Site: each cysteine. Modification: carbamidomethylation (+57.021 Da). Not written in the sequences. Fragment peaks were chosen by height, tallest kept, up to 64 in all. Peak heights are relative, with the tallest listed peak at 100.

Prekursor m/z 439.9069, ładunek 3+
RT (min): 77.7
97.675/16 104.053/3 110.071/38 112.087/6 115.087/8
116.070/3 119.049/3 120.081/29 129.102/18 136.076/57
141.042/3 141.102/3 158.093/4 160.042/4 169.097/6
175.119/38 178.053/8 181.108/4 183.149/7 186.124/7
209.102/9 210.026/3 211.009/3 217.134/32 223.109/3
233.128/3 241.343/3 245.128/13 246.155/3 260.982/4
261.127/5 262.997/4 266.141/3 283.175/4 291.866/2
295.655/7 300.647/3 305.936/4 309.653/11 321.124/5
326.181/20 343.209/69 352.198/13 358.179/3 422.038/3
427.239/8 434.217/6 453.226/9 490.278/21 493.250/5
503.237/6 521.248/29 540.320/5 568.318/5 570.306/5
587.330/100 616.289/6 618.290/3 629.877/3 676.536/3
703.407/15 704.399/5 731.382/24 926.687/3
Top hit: YNRSPLPFPAR
Probability correct: 0.99
PTMs: none | Formula: C61H92N18O15 | Calculated monoisotopic mass: 1316.6990 Da | Precursor mass error: -0.1 ppm | Intensity explained: 65% | Bond coverage: 8 of 10 | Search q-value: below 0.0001 | Measured neutral mass: 1316.699 Da | Order taken from the database: Y1-R3
Matched peaks:
97.675/16[n/a] 104.053/3[n/a] 110.071/38[n/a] 112.087/6[R-17 immonium] 115.087/8[n/a]
116.070/3[n/a] 119.049/3[n/a] 120.081/29[F immonium] 129.102/18[n/a] 136.076/57[Y immonium]
141.042/3[n/a] 141.102/3[internal PA-28] 158.093/4[y1-17] 160.042/4[n/a] 169.097/6[internal PA]
175.119/38[y1] 178.053/8[n/a] 181.108/4[n/a] 183.149/7[n/a] 186.124/7[n/a]
209.102/9[n/a] 210.026/3[n/a] 211.009/3[n/a] 217.134/32[internal PF-28] 223.109/3[n/a]
233.128/3[n/a] 241.343/3[n/a] 245.128/13[internal PF] 246.155/3[y2] 260.982/4[n/a]
261.127/5[b4^2+] 262.997/4[n/a] 266.141/3[n/a] 283.175/4[n/a] 291.866/2[n/a]
295.655/7[n/a] 300.647/3[b5-18^2+] 305.936/4[n/a] 309.653/11[b5^2+] 321.124/5[n/a]
326.181/20[y3-17] 343.209/69[y3] 352.198/13[n/a] 358.179/3[n/a] 422.038/3[n/a]
427.239/8[n/a] 434.217/6[b3] 453.226/9[n/a] 490.278/21[y4] 493.250/5[a4]
503.237/6[b4-18] 521.248/29[b4] 540.320/5[n/a] 568.318/5[n/a] 570.306/5[y5-17]
587.330/100[y5] 616.289/6[n/a] 618.290/3[n/a] 629.877/3[n/a] 676.536/3[n/a]
703.407/15[n/a] 704.399/5[n/a] 731.382/24[b6] 926.687/3[n/a]

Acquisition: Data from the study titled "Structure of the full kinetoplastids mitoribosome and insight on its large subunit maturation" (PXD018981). The study covers Leishmania tarentolae and Trypanosoma cruzi cruzi. The peptides come from proteins digested with trypsin. Spectra were recorded on Q Exactive using HCD fragmentation.